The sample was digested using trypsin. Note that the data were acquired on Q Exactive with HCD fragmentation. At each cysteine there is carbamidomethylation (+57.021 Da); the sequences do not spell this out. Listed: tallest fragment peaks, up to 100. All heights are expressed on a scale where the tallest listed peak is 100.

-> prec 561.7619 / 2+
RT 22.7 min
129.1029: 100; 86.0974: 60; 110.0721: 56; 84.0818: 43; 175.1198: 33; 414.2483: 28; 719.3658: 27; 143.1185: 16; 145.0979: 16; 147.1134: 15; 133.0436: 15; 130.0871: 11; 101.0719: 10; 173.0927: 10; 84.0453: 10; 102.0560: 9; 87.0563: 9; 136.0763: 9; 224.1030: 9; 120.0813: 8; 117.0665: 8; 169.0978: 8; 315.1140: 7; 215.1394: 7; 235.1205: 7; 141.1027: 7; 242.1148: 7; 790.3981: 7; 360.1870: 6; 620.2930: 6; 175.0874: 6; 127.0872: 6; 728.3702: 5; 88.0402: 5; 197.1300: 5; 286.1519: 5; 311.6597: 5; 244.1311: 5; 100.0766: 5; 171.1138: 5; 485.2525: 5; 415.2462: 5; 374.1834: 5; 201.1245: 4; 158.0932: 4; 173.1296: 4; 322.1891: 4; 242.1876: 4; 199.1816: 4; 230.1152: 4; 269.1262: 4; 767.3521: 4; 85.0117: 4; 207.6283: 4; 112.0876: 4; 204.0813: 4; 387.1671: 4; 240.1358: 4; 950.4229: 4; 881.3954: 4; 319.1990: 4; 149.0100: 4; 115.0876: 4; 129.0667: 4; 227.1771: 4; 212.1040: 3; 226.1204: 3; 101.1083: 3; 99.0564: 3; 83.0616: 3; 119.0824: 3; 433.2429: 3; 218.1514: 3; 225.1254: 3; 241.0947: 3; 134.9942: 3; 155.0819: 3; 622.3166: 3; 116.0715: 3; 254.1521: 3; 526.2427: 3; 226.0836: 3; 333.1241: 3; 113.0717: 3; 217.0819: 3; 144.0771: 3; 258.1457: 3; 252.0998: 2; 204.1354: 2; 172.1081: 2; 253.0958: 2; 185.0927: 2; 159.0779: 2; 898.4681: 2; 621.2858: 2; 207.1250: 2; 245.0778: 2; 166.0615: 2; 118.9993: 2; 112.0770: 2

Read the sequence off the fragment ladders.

The 2+ precursor at m/z 561.7619 corresponds to a neutral mass of 1121.509 Da.

y series, reading in from the C-terminus, initial value water plus a proton (19.018):
y1 175.1198: +156.1020 = R
y2 322.1891: +147.0693 = F
y3 485.2525: +163.0634 = Y
y4 622.3166: +137.0641 = H
y5 719.3658: +97.0492 = P
y6 790.3981: +71.0323 = A
Gap from the last y ion to MH+: 332.12 = residues left unassigned

b series | from N-terminus | start H+ (1.007):
b2 173.0927: +172.0854 = a gap that could be A + T
b3 333.1241: +160.0314 = C(+57.02)

Reading, N- to C-terminus: <gap 172.0854>CAPHYFR (unresolved stretches are given as masses).

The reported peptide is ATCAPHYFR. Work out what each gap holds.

172.0854 = AT (calculated 172.085)
The peptide's calculated mass is 1121.508 Da.

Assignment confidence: 0.99
Peak annotations:
| m/z | ion |
|---|---|
| 175.1198 | y1 |
| 322.1891 | y2 |
| 485.2525 | y3 |
| 622.3166 | y4 |
| 311.6597 | y4++ |
| 719.3658 | y5 |
| 360.1870 | y5++ |
| 790.3981 | y6 |
| 526.2427 | y8++ |
| 173.0927 | b2 |
| 333.1241 | b3 |
| 158.0932 | y1-NH3 |
| 155.0819 | b2-H2O |
| 315.1140 | b3-H2O |
| 145.0979 | a2 |
| 110.0721 | imm(H) |
| 112.0876 | imm(R-NH3) |
| 120.0813 | imm(F) |
| 133.0436 | imm(C(cam)) |
| 136.0763 | imm(Y) |